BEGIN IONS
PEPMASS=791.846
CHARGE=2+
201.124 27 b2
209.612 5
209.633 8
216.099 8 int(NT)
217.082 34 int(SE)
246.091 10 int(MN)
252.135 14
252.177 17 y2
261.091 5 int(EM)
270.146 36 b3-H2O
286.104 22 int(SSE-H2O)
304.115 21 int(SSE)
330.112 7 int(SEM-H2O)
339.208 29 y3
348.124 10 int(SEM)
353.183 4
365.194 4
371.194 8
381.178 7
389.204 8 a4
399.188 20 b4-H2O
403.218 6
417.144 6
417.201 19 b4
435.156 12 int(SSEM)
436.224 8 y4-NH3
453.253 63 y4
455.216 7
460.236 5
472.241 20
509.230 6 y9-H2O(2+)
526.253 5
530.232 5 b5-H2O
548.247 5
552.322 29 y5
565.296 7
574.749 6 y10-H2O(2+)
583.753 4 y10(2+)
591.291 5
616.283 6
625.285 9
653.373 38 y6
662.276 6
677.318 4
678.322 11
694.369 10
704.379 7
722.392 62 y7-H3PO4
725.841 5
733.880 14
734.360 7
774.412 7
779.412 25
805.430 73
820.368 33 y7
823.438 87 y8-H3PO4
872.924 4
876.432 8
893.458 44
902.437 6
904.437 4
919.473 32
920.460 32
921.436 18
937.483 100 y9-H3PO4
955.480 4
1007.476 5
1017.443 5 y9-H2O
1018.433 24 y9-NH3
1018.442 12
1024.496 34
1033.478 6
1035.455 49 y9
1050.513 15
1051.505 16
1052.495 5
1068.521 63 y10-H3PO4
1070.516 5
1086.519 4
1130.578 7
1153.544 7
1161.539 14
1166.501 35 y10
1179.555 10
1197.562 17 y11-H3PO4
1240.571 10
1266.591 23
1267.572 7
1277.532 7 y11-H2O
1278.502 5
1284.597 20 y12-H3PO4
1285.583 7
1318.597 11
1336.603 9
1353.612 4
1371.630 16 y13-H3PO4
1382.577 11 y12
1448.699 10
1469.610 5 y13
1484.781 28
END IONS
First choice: LSSEMNTS[Phospho]TVNSAR[Label:13C(6)]
How sure: very likely, 95%
Molecular formula: C52[13C]6H102N19O28PS | Matched intensity: 58% | Backbone bonds with an ion: 10 of 13 | Neutral mass: 1581.677 Da | Residues whose order the peaks leave open: S3-E4, N6-T7, A13-R14

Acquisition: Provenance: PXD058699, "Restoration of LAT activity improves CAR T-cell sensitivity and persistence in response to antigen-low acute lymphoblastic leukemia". Taxon: Homo sapiens. Digestion protease: trypsin. Instrument of acquisition: Q Exactive HF-X. Where isotope peaks gave a fragment's charge, it was converted to its singly charged m/z.